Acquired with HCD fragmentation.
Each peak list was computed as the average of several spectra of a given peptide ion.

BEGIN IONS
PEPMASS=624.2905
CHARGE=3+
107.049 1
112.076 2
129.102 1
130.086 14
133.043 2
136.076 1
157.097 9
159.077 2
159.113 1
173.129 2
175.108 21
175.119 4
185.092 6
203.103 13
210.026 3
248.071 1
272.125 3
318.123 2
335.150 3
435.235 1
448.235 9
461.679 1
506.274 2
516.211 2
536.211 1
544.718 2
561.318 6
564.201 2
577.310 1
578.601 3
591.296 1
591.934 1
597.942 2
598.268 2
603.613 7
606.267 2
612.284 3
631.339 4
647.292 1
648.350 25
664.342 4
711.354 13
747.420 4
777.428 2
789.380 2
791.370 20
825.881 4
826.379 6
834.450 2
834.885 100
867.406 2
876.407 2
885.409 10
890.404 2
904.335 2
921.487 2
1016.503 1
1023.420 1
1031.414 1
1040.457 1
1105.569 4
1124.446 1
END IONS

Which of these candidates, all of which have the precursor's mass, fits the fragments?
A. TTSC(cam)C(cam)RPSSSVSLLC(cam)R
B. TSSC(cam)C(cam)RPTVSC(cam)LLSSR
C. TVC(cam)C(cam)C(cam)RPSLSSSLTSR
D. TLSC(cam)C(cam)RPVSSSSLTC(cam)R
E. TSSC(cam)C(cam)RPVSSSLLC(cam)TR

Candidate A.

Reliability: high, 99%
Fragment assignments:
133.043	Imm-C(cam)
175.108	a2
175.119	y1
185.092	b2-H2O
203.103	b2
248.071	internal SC(cam)
272.125	b3-H2O
318.123	y2-NH3
335.150	y2
448.235	y3
561.318	y4
564.201	internal SC(cam)C(cam)R
631.339	y11^2
648.350	y5
711.354	y12^2
747.420	y6
791.370	y13^2
825.881	y14-H2O^2
826.379	y14-NH3^2
834.450	y7
834.885	y14^2
876.407	y15-H2O^2
885.409	y15^2
921.487	y8
1105.569	y10
1124.446	b10